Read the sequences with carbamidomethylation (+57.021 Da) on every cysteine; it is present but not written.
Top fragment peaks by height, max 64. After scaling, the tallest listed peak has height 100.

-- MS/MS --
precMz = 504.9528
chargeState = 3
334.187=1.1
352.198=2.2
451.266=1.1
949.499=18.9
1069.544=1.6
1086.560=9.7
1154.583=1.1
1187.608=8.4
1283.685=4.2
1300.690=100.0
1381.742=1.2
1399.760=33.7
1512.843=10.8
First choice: LVLTHPEK[hydroxyisobutyryl]FQSK, speculative, 35%
Measured neutral mass: 1511.837 Da
Annotation:
- 334.187: internal LTH-H2O
- 352.198: internal LTH
- 451.266: internal VLTH
- 949.499: y7
- 1086.560: y8
- 1187.608: y9
- 1300.690: y10
- 1381.742: y11-H2O
- 1399.760: y11
- 1512.843: precursor

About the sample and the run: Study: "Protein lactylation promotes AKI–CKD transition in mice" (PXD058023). The origin of the sample is Mus musculus. The sample: material: kidney. The protease here was trypsin. Data acquired on timsTOF Pro. Fragments with a clear isotope pattern were recalculated as singly charged ions.